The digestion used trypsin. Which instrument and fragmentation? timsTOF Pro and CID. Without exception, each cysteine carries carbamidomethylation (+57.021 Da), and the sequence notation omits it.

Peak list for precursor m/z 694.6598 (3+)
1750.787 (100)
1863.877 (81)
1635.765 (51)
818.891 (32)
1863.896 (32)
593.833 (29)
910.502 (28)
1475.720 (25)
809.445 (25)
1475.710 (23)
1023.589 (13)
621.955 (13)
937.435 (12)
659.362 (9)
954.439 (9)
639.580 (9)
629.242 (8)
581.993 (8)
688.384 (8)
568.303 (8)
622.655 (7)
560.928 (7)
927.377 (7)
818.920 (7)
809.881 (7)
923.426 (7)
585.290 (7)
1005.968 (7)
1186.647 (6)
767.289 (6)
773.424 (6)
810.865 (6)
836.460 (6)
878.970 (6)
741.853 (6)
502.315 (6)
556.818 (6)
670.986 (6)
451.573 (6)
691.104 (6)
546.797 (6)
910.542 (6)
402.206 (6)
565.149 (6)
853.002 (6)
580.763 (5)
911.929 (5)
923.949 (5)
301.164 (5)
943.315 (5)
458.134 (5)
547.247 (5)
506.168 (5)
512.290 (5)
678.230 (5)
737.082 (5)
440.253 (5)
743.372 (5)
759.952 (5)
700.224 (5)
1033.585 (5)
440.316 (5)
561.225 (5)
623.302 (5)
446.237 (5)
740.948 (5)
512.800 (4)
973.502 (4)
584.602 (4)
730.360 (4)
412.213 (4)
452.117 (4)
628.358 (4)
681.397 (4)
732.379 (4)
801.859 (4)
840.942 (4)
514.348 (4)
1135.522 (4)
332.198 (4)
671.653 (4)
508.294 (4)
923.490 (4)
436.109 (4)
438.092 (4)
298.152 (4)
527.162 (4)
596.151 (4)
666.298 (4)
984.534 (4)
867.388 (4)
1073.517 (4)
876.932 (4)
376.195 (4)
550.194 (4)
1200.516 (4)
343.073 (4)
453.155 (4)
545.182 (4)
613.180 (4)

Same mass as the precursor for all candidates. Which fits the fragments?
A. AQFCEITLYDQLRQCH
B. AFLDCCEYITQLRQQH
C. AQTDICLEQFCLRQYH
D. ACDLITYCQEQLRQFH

Chosen: B (AFLDCCEYITQLRQQH). For the b and y ions, the match counts are 1 for A, 13 for B, 2 for C and 2 for D.

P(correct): 0.99
Marked peaks: 332.198: b3, 512.290: y8++, 568.303: y4, 593.833: y9++, 613.180: CCEY internal, 670.986: y15+++, 681.397: y5, 767.289: b6, 809.445: y6, 809.881: y12-NH3++, 867.388: y13-NH3++, 910.502: y7, 923.426: y14-H2O++, 1005.968: y15++, 1023.589: y8, 1186.647: y9, 1475.710: y11, 1635.765: y12, 1750.787: y13, 1863.877: y14